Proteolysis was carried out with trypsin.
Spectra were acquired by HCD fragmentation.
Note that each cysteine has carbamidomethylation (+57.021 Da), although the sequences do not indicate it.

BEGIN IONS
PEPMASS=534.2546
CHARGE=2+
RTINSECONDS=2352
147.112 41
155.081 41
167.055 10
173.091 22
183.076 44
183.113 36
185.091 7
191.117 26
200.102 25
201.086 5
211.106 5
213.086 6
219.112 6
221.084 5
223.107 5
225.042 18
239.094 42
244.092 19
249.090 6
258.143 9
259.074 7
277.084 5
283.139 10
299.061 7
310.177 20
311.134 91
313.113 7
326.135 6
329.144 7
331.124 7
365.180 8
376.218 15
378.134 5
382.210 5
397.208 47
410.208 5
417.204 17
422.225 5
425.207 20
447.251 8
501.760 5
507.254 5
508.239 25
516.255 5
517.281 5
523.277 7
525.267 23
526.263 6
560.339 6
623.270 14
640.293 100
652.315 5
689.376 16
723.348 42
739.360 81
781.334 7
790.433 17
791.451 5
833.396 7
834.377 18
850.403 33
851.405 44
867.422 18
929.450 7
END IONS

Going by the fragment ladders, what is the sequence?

Precursor m/z 534.2546, charge 2+, neutral mass 1066.495 Da.

Start at 19.018 (water plus a proton) and follow the y series from the C-terminus:
y1 147.112: +128.094 = K
y2 310.177: +163.065 = Y
y3 397.208: +87.031 = S
y4 525.267: +128.059 = Q
y5 640.293: +115.026 = D
y6 739.360: +99.067 = V
y7 867.422: +128.062 = Q
Remainder from the last y ion to MH+: 200.08 = a gap that could be A + E

The b ladder begins at 1.007 (a proton) and is read from the N-terminus:
b2 201.086: +200.079 = a gap that could be A + E
b3 329.144: +128.058 = Q

Together the steps give (200.079 Da)QVDQSYK, with each open stretch written as its mass.

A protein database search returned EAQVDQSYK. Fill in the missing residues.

- EA: calculated 200.080, observed 200.079
The peptide's calculated mass is 1066.493 Da.

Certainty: very high
What each peak is: y1 (147.112); a2 (173.091); b2-H2O (183.076); int(AQ) (200.102); b2 (201.086); int(DQ) (244.092); y2 (310.177); b3-H2O (311.134); int(DQS-H2O) (313.113); b3 (329.144); int(DQS) (331.124); y3 (397.208); b4-H2O (410.208); y7-H2O²⁺ (425.207); y4-H2O (507.254); y4-NH3 (508.239); y4 (525.267); y5-NH3 (623.270); y5 (640.293); y6 (739.360); y7-NH3 (850.403); y7 (867.422)